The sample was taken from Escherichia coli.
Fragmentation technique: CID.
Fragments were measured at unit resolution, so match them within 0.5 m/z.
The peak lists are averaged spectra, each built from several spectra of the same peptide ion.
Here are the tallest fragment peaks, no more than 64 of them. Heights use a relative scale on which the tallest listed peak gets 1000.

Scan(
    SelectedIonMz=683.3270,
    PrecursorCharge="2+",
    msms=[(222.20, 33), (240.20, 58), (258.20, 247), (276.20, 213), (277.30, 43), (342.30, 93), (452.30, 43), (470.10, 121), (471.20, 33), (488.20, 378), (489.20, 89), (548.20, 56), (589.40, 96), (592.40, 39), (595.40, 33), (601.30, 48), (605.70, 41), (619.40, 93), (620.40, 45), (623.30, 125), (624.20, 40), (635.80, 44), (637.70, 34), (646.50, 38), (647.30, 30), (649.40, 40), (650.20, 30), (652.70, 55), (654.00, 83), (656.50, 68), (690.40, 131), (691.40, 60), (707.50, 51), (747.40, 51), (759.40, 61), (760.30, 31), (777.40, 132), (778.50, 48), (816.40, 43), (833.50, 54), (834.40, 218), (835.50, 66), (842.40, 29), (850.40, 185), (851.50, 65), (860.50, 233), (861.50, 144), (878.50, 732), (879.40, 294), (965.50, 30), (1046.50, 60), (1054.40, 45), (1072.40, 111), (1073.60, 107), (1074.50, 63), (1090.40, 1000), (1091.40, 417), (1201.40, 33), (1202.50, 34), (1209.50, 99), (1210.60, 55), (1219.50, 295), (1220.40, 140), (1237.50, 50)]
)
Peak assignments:
| m/z | ion |
|---|---|
| 276.20 | y2 |
| 589.40 | y5 |
| 747.40 | y7 |
| 965.50 | y9 |
| 1209.50 | y11 |
| 619.40 | b5 |
| 690.40 | b6 |
| 777.40 | b7 |
| 1090.40 | b10 |
| 1219.50 | b11 |
| 258.20 | y2-H2O |
| 601.30 | b5-H2O |
| 759.40 | b7-H2O |
| 1072.40 | b10-H2O |
| 1202.50 | b11-NH3 |
| 850.40 | a8 |
| 470.10 | b4-H2O or y4-H2O |
| 488.20 | y4 or b4 |
| 860.50 | b8-H2O or y8-H2O |
| 878.50 | y8 or b8 |
| 620.40 | b5 isotope |
| 691.40 | b6 isotope |
| 778.50 | b7 isotope |
| 1091.40 | b10 isotope |
| 1210.60 | y11 isotope |
| 1220.40 | b11 isotope |
Top hit: RPFSMASTPDEK
Estimated confidence: near certain
Alternatives: none close
Modified residues: none; Formula: C58H92N16O20S; Theoretical neutral mass: 1364.6395 Da; Taxon: Escherichia coli; Order taken from the database: P2-F3, S4-M5, T8-D10